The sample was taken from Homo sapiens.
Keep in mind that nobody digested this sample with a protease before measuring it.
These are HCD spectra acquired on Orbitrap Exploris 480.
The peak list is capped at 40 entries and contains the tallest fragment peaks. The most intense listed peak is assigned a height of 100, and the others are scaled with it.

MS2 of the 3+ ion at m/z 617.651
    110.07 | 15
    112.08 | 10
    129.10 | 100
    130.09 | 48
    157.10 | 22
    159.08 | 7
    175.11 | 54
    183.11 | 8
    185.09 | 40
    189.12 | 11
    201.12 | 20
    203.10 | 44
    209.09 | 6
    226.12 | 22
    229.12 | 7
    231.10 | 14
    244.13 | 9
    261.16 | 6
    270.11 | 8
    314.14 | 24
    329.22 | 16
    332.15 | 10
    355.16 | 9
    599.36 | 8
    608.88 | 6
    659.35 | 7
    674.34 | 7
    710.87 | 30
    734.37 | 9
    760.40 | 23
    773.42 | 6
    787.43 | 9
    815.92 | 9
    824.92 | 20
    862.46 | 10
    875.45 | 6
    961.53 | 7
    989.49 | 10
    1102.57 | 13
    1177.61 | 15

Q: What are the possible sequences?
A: TTEVGSVSEVKKDSSQLG
Assignment confidence: secure, 99%

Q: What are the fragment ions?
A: int VG-CO (129.10), int VG (157.10), a2 (175.11), b2-H2O (185.09), y2 (189.12), int EV-CO (201.12), b2 (203.10), int EV (229.12), int TE (231.10), int KD (244.13), b3-H2O (314.14), b3 (332.15), y14^2 (710.87), y7 (734.37), y15^2 (760.40), y16-H2O^2 (815.92), y16^2 (824.92), y17^2 (875.45), y9 (961.53), y11 (1177.61)

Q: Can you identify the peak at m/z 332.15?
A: Ion b3 is the peak at m/z 332.15: the first 3 residues (TTE), charge 1+.

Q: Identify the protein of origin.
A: Band 4.1-like protein 2 (EPB41L2, O43491), residues 2 to 19.

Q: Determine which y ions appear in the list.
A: y2, y7, y9, y11, y14, y15, y16 and y17.